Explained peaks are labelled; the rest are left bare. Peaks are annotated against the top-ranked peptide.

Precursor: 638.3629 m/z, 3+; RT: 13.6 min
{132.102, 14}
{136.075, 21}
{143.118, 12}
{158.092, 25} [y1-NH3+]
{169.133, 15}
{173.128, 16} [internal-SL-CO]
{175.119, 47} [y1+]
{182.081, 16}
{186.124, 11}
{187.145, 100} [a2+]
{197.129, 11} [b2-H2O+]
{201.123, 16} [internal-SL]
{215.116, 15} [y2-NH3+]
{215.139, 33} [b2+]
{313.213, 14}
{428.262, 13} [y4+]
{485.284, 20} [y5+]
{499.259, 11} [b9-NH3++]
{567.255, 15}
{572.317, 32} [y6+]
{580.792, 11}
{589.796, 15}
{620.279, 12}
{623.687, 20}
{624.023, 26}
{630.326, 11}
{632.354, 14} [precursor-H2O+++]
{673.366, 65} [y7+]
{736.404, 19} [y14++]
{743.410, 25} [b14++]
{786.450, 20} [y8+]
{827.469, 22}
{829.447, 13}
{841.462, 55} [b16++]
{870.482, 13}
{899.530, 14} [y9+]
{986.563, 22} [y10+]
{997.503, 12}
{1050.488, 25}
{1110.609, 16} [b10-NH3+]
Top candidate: TLARSNQRSLITSGPVGR
How sure: 99%
Formula: C79H141N29O26
Calculated monoisotopic mass: 1912.0603 Da
Explained intensity: 66%
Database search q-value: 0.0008
From protein: Putative Vitamin B12 transporter BtuB (NITMOv2_1830, A0A0K2GBC1)
Species: Nitrospira moscoviensis
Precursor neutral mass: 1912.067 Da
Termini: one end was not made by the enzyme
Order taken from the database: T1-L2, A3-R4, S5-R8, P15-V16

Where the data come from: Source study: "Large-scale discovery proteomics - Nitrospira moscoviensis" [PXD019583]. Material from Nitrospira moscoviensis was analysed. Sample conditions: strain: M-1; genome: NZ_CP011801.1; material: cells; medium: NOB mineral salts medium with nitrite; setting: membrane bioreactor, steady state; extract: membrane protein fraction (DDM solubilised). The sample was digested using chymotrypsin. Tandem mass spectra were obtained on Q Exactive.